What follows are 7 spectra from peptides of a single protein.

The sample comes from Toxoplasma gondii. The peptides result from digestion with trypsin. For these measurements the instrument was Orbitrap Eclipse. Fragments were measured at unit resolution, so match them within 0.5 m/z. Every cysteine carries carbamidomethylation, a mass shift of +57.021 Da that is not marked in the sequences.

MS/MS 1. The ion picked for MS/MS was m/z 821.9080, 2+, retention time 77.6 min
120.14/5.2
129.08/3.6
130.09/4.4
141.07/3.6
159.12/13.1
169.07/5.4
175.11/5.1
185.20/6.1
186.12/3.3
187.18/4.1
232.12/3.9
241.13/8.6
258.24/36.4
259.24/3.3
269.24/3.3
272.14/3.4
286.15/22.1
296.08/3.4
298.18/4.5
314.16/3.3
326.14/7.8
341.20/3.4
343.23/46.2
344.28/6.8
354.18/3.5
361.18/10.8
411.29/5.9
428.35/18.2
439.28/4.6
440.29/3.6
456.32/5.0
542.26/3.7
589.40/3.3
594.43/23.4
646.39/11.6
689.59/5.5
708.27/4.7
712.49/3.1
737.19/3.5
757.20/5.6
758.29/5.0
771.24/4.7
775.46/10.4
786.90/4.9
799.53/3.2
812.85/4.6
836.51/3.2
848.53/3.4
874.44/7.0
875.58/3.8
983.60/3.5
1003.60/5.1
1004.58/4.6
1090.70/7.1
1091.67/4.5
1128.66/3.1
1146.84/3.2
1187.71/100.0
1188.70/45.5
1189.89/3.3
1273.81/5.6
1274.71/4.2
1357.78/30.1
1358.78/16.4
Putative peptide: WVGLPSEVEGLDEGR (confidence 0.99)
Assignments:
175.11 → y1
232.12 → y2
258.24 → a2
286.15 → b2
343.23 → b3
361.18 → y3
428.35 → a4
456.32 → b4
589.40 → y5
594.43 → y11++
646.39 → y6
775.46 → y7
874.44 → y8
875.58 → y8 iso1
1003.60 → y9
1090.70 → y10
1091.67 → y10 iso1
1187.71 → y11
1188.70 → y11 iso1
1357.78 → y13
1358.78 → y13 iso1

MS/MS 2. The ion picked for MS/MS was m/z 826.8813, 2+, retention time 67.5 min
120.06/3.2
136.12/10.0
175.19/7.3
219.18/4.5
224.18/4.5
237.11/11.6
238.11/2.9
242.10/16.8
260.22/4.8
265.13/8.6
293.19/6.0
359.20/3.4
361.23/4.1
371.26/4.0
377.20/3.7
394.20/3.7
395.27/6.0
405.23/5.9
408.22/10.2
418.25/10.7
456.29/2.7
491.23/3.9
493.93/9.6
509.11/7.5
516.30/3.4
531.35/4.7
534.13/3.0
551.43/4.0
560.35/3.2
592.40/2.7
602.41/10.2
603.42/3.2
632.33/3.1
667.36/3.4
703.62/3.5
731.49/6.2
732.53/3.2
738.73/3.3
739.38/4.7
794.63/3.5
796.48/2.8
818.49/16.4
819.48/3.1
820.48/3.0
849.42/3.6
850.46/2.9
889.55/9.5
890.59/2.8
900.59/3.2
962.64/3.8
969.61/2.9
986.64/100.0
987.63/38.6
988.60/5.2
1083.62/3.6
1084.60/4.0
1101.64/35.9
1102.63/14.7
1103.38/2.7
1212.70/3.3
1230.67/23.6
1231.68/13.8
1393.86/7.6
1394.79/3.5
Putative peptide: ASTYEDPASEALGWR (confidence 0.99)
Assignments:
136.12 → imm(Y)
175.19 → y1
242.10 → b3-H2O
260.22 → b3
361.23 → y2
395.27 → a4
405.23 → b4-H2O
418.25 → y3
493.93 → y9++
531.35 → y4
551.43 → y10++
602.41 → y5
603.42 → y5 iso1
667.36 → b6
731.49 → y6
732.53 → y6 iso1
818.49 → y7
819.48 → y7 iso1
889.55 → y8
890.59 → y8 iso1
969.61 → y9-NH3
986.64 → y9
987.63 → y9 iso1
1083.62 → y10-H2O
1084.60 → y10-NH3
1101.64 → y10
1102.63 → y10 iso1
1212.70 → y11-H2O
1230.67 → y11
1231.68 → y11 iso1
1393.86 → y12
1394.79 → y12 iso1

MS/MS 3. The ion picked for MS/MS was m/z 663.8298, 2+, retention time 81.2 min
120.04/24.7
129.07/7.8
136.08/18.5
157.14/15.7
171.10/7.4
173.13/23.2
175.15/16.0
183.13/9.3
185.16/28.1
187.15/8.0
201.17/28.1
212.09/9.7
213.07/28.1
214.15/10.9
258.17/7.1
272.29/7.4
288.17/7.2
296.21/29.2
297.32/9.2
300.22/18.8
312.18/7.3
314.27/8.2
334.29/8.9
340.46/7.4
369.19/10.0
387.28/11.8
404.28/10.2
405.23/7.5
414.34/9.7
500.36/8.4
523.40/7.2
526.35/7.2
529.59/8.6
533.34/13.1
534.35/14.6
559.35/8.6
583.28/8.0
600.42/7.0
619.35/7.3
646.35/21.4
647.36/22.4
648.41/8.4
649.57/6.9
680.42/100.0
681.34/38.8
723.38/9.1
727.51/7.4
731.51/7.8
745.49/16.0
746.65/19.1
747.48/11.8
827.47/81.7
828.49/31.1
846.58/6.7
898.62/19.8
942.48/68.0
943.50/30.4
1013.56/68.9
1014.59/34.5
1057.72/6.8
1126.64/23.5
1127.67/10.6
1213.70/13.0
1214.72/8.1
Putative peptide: LSLADFPCTFR (confidence 0.99)
Assignments:
120.04 → imm(F)
157.14 → y1-H2O
173.13 → a2
175.15 → y1
183.13 → b2-H2O
201.17 → b2
296.21 → b3-H2O
314.27 → b3
414.34 → y6++
500.36 → b5
583.28 → y4
619.35 → a6
647.36 → b6
648.41 → b6 iso1
680.42 → y5
681.34 → y5 iso1
727.51 → b7-NH3
827.47 → y6
828.49 → y6 iso1
942.48 → y7
943.50 → y7 iso1
1013.56 → y8
1014.59 → y8 iso1
1126.64 → y9
1127.67 → y9 iso1
1213.70 → y10
1214.72 → y10 iso1

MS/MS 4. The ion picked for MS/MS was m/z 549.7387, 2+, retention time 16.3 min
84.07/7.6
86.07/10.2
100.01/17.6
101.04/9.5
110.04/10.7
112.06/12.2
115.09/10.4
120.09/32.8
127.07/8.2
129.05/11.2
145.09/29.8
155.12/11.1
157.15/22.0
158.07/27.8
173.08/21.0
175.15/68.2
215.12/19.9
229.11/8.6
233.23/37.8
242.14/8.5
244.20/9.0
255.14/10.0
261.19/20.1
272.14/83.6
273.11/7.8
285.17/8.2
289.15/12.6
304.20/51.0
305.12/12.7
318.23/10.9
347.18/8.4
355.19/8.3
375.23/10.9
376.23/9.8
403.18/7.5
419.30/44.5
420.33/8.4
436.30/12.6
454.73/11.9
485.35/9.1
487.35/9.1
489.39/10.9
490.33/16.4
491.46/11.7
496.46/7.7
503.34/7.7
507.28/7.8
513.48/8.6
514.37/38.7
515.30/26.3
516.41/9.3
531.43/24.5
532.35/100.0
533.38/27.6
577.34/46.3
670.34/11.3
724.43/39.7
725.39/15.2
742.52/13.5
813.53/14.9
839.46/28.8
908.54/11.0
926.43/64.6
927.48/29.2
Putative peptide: ATSDFSADER (confidence 0.99)
Assignments:
120.09 → imm(F)
145.09 → a2
155.12 → b2-H2O
157.15 → y1-H2O
173.08 → b2
175.15 → y1
242.14 → b3-H2O
304.20 → y2
347.18 → a4
375.23 → b4
419.30 → y3
420.33 → y3 iso1
490.33 → y4
514.37 → y9++
577.34 → y5
724.43 → y6
725.39 → y6 iso1
839.46 → y7
926.43 → y8
927.48 → y8 iso1

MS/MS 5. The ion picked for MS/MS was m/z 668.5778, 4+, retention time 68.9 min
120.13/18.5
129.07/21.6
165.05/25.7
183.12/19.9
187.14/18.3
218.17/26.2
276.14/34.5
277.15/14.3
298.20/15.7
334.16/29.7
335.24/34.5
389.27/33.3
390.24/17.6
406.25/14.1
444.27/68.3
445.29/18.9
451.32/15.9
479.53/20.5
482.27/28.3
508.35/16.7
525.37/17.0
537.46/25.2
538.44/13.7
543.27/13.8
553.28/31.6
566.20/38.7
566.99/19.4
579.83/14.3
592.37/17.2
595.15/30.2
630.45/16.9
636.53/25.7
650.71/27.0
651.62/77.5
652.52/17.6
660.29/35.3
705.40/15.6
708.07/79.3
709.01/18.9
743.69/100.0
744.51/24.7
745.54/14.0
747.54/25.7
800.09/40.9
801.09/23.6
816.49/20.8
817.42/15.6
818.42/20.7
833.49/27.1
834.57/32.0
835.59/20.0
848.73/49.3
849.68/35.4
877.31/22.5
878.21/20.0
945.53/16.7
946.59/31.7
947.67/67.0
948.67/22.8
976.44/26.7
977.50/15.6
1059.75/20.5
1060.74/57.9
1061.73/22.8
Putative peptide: SDGKDEDATGPLALLDKEGESVPEAK (confidence 0.99)
Assignments:
129.07 → y1-H2O
218.17 → y2
444.27 → y4
445.29 → y4 iso1
525.37 → y5-H2O
537.46 → b11++ or y10++
543.27 → y5
566.20 → y16+++
595.15 → y11++
630.45 → y6
651.62 → y12++
708.07 → y13++
743.69 → y14++ or b22+++
800.09 → y15++ or b16++
816.49 → y8
818.42 → b8
848.73 → y16++
877.31 → y17++
945.53 → y9
976.44 → b10
977.50 → b10 iso1

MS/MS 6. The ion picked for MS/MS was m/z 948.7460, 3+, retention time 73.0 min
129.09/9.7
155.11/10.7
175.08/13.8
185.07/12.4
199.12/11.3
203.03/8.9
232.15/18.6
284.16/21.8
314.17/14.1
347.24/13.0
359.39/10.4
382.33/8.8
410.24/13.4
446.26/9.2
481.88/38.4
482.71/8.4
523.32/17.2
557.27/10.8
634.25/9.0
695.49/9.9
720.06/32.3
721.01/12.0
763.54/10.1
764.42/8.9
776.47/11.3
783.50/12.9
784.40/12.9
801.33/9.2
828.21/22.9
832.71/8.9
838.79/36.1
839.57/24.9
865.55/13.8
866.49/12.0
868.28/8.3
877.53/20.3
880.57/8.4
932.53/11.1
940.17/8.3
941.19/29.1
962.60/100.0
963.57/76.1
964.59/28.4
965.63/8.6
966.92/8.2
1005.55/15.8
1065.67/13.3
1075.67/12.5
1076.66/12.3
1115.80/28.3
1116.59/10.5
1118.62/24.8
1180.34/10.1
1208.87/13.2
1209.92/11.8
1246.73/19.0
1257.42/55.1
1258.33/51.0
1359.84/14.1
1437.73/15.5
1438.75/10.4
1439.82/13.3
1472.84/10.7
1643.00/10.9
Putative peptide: DSEPGETGDEDFKSCDIPGNFTALSR (confidence 0.99)
Assignments:
175.08 → y1
185.07 → b2-H2O
203.03 → b2
314.17 → b3-H2O
446.26 → y4
481.88 → y9++
695.49 → b13-H2O++
783.50 → y14++
828.21 → b15++
838.79 → y23+++
865.55 → y8
962.60 → y9
963.57 → y9 iso1
1075.67 → y10
1115.80 → y20++
1180.34 → y21++
1208.87 → y22++
1257.42 → y23++
1437.73 → y13
1438.75 → y13 iso1

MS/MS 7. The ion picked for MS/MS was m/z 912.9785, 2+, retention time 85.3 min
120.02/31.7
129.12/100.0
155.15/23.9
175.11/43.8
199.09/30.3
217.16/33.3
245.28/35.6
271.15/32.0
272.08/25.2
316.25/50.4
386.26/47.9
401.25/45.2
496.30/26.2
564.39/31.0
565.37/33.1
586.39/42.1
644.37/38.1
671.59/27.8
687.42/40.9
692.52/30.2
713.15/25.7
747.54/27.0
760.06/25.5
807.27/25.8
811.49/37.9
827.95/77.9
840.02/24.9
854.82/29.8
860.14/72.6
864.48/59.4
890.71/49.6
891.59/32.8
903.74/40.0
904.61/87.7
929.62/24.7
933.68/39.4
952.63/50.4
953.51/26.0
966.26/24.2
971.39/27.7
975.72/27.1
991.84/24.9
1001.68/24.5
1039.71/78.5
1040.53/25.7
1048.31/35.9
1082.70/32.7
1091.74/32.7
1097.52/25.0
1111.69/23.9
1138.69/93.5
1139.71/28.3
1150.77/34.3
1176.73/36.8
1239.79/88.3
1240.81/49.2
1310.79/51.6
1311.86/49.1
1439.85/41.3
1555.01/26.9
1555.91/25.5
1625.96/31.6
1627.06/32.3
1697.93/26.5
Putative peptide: KAADEATGEFLQYILR (confidence 0.99)
Assignments:
120.02 → imm(F)
175.11 → y1
271.15 → b3
386.26 → b4
401.25 → y3
564.39 → y4
586.39 → b6
687.42 → b7
692.52 → y5
713.15 → b13++
840.02 → y15-H2O++
903.74 → p-H2O++
952.63 → y7
953.51 → y7 iso1
1138.69 → y9
1139.71 → y9 iso1
1239.79 → y10
1240.81 → y10 iso1
1310.79 → y11
1311.86 → y11 iso1
1439.85 → y12
1555.01 → y13
1555.91 → y13 iso1
1625.96 → y14
1627.06 → y14 iso1

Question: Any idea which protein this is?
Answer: B-box zinc finger domain-containing protein (TGME49_242320, A0A125YZK2).

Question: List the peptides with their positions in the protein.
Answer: DSEPGETGDEDFKSCDIPGNFTALSR (160-185), SDGKDEDATGPLALLDKEGESVPEAK (522-547), WVGLPSEVEGLDEGR (548-562), LSLADFPCTFR (791-801), ATSDFSADER (869-878), KAADEATGEFLQYILR (1007-1022), ASTYEDPASEALGWR (1059-1073).

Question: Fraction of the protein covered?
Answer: Residue count: 119 covered of 1073 total (11%).